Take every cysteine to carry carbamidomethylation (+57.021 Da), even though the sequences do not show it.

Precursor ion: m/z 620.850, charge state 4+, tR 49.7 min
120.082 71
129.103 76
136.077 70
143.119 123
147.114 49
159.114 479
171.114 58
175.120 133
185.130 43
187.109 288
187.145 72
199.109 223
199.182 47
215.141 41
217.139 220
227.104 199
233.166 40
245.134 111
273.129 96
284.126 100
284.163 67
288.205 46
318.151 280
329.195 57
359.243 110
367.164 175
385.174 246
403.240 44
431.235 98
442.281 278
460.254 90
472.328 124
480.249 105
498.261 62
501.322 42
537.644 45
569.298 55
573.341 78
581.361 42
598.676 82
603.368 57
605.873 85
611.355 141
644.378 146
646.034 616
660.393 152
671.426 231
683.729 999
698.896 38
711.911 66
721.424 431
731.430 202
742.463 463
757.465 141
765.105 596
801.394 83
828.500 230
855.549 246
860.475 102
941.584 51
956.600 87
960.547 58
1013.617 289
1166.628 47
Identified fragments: 175.120 (y1) | 329.195 (y3) | 442.281 (y8++) | 605.873 (y11++) | 711.911 (y13++) | 187.109 (b2) | 318.151 (b3) | 431.235 (b4) | 581.361 (y5-NH3) | 159.114 (a2) | 403.240 (a4)
Top hit: SVMIIAATN[Deamidated]RPDVLDTALLRPGR
Reliability: low
Runners-up: SVMIIAATNRPDVLDTALLRPGR via the M+1 peak, very low
Protein: ATPase family gene 2 protein homolog B (AFG2B, Q9BVQ7)
Taxon: Homo sapiens

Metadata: The sample originates from Homo sapiens. For digestion, trypsin was used. Fragmented using HCD.